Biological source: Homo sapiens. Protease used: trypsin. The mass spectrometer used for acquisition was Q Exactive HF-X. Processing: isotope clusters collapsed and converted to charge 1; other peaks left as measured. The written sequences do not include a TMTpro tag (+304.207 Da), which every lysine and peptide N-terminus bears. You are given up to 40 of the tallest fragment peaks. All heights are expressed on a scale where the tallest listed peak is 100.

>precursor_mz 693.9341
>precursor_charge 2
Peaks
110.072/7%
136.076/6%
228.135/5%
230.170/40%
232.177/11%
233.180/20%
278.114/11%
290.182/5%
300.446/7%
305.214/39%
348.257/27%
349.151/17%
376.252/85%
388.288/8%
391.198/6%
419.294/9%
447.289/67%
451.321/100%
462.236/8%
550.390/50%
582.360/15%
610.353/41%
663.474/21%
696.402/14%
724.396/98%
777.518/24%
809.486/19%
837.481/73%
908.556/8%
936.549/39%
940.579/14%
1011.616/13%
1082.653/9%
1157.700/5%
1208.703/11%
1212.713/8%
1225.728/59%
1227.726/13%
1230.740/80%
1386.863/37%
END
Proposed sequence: AAYNLVK
Chance of being right: 0.99
PTMs: only the fixed ones
Molecular formula: C52[13C]14H109N11[15N]4O16
Intensity explained: 75%
Bond coverage: 6 of 6
From protein: ATP-dependent 6-phosphofructokinase, muscle type (PFKM, P08237)
Species: Homo sapiens
Observed mass: 1385.854 Da
Residues the ladder does not order: none
What each peak is:
- y1+, 451.321
- y2+, 550.390
- y3+, 663.474
- y4+, 777.518
- y5+, 940.579
- y6+, 1011.616
- b1+, 376.252
- b2+, 447.289
- b3+, 610.353
- b4+, 724.396
- b5+, 837.481
- b6+, 936.549
- a1+, 348.257
- a2+, 419.294
- a3+, 582.360
- a4+, 696.402
- a5+, 809.486
- a6+, 908.556
- p+, 1386.863
- int(NL), 228.135
- int(YN), 278.114
- int(AYN), 349.151
- int(YNL), 391.198
- int(AYNL), 462.236
- immonium Y, 136.076
- tag ion, 305.214